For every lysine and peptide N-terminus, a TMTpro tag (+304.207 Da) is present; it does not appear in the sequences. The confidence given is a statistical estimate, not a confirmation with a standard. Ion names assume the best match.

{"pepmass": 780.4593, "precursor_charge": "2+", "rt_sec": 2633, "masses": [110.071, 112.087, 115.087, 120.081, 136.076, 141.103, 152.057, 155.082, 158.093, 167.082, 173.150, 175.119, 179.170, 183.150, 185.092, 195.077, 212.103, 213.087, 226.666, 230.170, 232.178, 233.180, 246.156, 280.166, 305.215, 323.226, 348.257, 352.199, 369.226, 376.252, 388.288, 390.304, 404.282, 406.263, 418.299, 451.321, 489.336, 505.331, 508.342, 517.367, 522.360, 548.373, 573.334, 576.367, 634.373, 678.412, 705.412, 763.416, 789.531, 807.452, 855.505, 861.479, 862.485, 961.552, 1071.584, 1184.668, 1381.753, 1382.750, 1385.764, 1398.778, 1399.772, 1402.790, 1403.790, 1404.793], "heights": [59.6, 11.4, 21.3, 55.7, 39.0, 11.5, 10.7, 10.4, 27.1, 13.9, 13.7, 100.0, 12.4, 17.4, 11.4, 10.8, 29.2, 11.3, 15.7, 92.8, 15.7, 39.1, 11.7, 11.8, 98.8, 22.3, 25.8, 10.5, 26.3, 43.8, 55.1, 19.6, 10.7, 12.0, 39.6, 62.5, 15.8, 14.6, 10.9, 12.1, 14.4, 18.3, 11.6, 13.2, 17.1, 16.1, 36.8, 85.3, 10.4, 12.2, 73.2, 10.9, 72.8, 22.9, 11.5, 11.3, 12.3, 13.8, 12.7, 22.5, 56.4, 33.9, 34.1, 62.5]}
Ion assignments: 175.119 is y1 +R | 855.505 is y8 | 1071.584 is y10 +SE | 1184.668 is y11 +L | 376.252 is b1 +A | 489.336 is b2 +L | 576.367 is b3 +S | 705.412 is b4 +E | 158.093 is y1-NH3 | 348.257 is a1 | 548.373 is a3 | 112.087 is immonium R-NH3 | 305.215 is whole tag
Leading candidate: ALSEPLSAAQLR
Match confidence: probable, 90%
Mods: only the fixed ones
Precursor mass error: +2.4 ppm
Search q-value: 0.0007
Taxon: Homo sapiens
Precursor neutral mass: 1558.904 Da
Residues the ladder does not order: P5-L11

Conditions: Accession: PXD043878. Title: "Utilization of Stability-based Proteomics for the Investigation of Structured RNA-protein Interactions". The sample under study is from Homo sapiens. For digestion, trypsin was used. Acquisition: HCD on Orbitrap Exploris 480.